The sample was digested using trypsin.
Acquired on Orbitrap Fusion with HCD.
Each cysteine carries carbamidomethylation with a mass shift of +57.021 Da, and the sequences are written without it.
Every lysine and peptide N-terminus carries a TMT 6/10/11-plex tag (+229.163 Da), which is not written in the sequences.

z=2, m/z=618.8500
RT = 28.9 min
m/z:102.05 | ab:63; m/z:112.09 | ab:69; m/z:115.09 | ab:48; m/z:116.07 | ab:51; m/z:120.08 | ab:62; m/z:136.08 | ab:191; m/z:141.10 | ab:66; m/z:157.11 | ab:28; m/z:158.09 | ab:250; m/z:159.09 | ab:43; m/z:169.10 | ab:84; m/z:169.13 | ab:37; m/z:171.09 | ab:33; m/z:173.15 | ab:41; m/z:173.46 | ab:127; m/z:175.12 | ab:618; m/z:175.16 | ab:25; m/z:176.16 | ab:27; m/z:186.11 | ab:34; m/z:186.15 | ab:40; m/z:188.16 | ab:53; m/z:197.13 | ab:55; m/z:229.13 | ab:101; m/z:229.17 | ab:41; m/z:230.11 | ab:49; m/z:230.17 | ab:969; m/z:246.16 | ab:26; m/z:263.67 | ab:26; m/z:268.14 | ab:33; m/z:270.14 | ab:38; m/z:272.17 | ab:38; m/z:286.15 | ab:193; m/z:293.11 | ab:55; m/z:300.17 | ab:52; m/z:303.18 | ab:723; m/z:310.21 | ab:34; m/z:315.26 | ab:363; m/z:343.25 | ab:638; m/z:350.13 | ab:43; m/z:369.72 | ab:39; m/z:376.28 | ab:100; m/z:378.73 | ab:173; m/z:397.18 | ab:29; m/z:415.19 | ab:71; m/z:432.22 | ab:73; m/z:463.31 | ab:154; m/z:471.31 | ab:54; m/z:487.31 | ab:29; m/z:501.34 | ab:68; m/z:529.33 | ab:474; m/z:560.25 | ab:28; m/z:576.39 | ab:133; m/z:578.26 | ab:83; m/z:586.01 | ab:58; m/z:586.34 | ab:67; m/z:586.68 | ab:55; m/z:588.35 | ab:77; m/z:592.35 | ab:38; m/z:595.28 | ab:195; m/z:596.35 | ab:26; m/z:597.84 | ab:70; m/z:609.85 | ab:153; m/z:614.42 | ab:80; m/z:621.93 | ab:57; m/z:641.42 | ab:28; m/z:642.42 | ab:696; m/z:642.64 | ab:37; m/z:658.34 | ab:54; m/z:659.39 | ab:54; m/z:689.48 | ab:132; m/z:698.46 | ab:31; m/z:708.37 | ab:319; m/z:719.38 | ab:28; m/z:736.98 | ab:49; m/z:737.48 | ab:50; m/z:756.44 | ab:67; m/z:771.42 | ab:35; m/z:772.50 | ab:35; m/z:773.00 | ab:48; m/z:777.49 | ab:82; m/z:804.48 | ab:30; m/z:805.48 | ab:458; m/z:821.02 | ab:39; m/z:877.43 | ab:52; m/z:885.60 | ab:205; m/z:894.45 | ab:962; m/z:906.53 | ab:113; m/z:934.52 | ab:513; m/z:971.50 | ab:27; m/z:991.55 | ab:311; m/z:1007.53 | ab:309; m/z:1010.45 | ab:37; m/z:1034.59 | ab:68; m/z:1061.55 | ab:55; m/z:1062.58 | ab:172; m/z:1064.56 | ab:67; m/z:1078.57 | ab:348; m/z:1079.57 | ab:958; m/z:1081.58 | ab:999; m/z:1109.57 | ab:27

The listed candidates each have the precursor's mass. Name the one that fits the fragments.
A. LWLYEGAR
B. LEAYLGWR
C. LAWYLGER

LWLYEGAR, option A. The counts of b and y ions that match are 14 for A, 4 for B and 4 for C.

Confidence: confident, 99%
Annotated peaks:
y1 +R	175.12
y2 +A	246.16
y3 +G	303.18
y4 +E	432.22
y5 +Y	595.28
y6 +L	708.37
y7 +W	894.45
b1 +L	343.25
b2 +W	529.33
b3 +L	642.42
b4 +Y	805.48
b5 +E	934.52
b6 +G	991.55
b7 +A	1062.58
y1-H2O	157.11
y1-NH3	158.09
y2-NH3	229.13
y3-NH3	286.15
y4-NH3	415.19
y5-NH3	578.26
y7-NH3	877.43
a1	315.26
a2	501.34
a3	614.42
a4	777.49
a5	906.53
a7	1034.59
prec-H2O++	609.85
WL-CO internal	272.17
YE internal	293.11
WL internal	300.17
YEG internal	350.13
immonium E	102.05
immonium R-NH3	112.09
immonium Y	136.08
immonium W	159.09
intact tag	230.17